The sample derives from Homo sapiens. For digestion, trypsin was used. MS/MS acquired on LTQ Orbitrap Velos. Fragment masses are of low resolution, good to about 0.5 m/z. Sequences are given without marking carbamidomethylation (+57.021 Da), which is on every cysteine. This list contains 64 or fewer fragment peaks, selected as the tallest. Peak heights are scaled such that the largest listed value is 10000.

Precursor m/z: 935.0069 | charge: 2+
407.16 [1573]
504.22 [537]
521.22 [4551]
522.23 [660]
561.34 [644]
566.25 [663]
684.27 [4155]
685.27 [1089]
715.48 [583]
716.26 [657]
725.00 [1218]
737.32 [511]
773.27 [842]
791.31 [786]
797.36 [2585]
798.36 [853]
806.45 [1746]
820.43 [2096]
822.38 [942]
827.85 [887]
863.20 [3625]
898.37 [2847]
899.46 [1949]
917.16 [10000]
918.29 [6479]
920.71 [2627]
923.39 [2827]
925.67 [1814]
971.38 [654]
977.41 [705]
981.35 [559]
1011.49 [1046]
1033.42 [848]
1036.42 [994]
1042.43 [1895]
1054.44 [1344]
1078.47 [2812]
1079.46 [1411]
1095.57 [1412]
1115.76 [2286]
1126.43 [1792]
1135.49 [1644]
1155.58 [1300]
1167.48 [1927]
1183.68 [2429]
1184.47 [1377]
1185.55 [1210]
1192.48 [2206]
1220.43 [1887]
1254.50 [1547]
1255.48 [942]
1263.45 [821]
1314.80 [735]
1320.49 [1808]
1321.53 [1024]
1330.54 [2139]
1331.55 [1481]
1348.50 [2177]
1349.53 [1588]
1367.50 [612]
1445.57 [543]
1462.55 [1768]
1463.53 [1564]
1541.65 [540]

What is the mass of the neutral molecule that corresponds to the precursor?
(m/z − 1.00728) × 2 = 1867.999 Da.

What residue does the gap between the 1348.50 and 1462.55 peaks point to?
The difference is 114.05, which corresponds to asparagine (N), residue mass 114.04.

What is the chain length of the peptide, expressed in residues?
Residue count: 16.

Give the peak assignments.
407.16 → y3
521.22 → y4
684.27 → y5
797.36 → y6
898.37 → y7
1011.49 → y8
1126.43 → y9
1254.50 → y10
1367.50 → y11
827.85 → y14++
971.38 → b9
1348.50 → b12
1462.55 → b13
504.22 → y4-NH3
1054.44 → b10-H2O
1167.48 → b11-H2O
1330.54 → b12-H2O
1445.57 → b13-NH3
715.48 → a7
522.23 → y4 isotope
685.27 → y5 isotope
798.36 → y6 isotope
899.46 → y7 isotope
1255.48 → y10 isotope
1331.55 → b12-H2O isotope
1349.53 → b12 isotope
1463.53 → b13 isotope

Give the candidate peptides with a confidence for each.
ITISSLQDLTLYNPER[Label:13C(6)]
Confidence: 0.99

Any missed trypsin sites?
The peptide contains none.

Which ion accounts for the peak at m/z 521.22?
Peak m/z 521.22 -> y4: the last 4 residues (NPER), charge 1+.